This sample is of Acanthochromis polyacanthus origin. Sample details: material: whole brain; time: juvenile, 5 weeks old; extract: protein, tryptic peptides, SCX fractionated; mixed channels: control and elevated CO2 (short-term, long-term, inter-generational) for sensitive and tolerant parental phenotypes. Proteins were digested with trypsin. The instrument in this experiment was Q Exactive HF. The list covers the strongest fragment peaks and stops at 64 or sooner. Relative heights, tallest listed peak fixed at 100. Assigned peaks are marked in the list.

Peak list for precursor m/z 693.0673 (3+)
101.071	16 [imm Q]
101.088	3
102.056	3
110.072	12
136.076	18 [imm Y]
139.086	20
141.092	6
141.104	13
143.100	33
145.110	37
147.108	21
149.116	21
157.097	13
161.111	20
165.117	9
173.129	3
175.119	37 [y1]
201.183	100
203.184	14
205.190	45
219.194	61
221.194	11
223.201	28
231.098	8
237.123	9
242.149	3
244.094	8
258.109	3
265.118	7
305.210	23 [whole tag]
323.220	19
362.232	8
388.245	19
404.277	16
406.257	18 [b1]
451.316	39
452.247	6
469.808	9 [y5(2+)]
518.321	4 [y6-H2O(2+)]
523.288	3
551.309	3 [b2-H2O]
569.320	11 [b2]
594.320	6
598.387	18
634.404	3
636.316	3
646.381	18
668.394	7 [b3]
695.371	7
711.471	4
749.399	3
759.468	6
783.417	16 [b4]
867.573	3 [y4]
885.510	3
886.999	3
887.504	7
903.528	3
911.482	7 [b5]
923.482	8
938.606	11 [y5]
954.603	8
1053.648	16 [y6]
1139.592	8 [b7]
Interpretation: [iTRAQ8plex]-TYVDQLDAFLK[iTRAQ8plex]R
Confidence: 0.99
Competing matches: none
Modifications: an iTRAQ 8-plex tag on the N-terminus and an iTRAQ 8-plex tag on K11
Chemical formula: C81[13C]14H153N23[15N]2O26
Calculated mass: 2076.1829 Da
Share of listed intensity explained: 22%
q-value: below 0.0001
From protein: Sodium/potassium-transporting ATPase subunit beta (A0A3Q1F2J2)
Position in protein: 103-114
Taxon: Acanthochromis polyacanthus